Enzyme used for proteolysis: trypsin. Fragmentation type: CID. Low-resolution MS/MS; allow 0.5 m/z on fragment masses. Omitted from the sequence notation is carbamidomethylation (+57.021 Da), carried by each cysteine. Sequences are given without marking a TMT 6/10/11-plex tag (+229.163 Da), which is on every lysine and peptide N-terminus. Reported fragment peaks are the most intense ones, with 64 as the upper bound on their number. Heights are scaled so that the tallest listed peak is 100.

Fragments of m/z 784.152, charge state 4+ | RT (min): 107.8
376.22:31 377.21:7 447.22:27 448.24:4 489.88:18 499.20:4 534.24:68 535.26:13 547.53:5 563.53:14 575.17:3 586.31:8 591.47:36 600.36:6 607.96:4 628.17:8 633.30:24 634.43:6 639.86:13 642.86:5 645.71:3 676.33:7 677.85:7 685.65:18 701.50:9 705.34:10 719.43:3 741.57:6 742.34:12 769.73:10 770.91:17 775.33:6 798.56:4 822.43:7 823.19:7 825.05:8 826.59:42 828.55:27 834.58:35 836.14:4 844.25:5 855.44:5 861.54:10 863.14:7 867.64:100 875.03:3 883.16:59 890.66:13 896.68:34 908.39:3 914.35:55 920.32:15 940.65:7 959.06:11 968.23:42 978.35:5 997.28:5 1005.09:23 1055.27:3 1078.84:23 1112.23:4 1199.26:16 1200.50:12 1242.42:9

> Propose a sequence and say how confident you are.
ESETFSDSSPIEIIDEFPTFVSAK, probability 0.99

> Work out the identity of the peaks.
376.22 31 y1
377.21 7 y1 isotope
447.22 27 y2
448.24 4 y2 isotope
489.88 18 y7 2+
499.20 4 unknown
534.24 68 y3
535.26 13 y3 isotope
547.53 5 unknown
563.53 14 y8 2+
575.17 3 b3
586.31 8 unknown
591.47 36 unknown
600.36 6 unknown
607.96 4 unknown
628.17 8 unknown
633.30 24 y4
634.43 6 y4 isotope
639.86 13 unknown
642.86 5 unknown
645.71 3 unknown
676.33 7 b4
677.85 7 unknown
685.65 18 unknown
701.50 9 unknown
705.34 10 b11 2+
719.43 3 unknown
741.57 6 unknown
742.34 12 unknown
769.73 10 b12 2+
770.91 17 unknown
775.33 6 unknown
798.56 4 y12 2+
822.43 7 unknown
823.19 7 b5
825.05 8 unknown
826.59 42 b13 2+
828.55 27 unknown
834.58 35 unknown
836.14 4 unknown
844.25 5 unknown
855.44 5 unknown
861.54 10 unknown
863.14 7 unknown
867.64 100 unknown
875.03 3 unknown
883.16 59 b14 2+
890.66 13 unknown
896.68 34 unknown
908.39 3 unknown
914.35 55 unknown
920.32 15 unknown
940.65 7 unknown
959.06 11 y15-H2O 2+
968.23 42 y15 2+
978.35 5 y7
997.28 5 unknown
1005.09 23 b16 2+
1055.27 3 unknown
1078.84 23 b17 2+
1112.23 4 unknown
1199.26 16 unknown
1200.50 12 unknown
1242.42 9 unknown

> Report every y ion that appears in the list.
y1, y2, y3, y4, y7, y8, y12 and y15.

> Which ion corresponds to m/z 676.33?
Ion: b4. m/z: 676.33. Corresponds to the first 4 residues (ESET), charge 1+.

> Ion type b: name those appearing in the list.
b3, b4, b5, b11, b12, b13, b14, b16 and b17.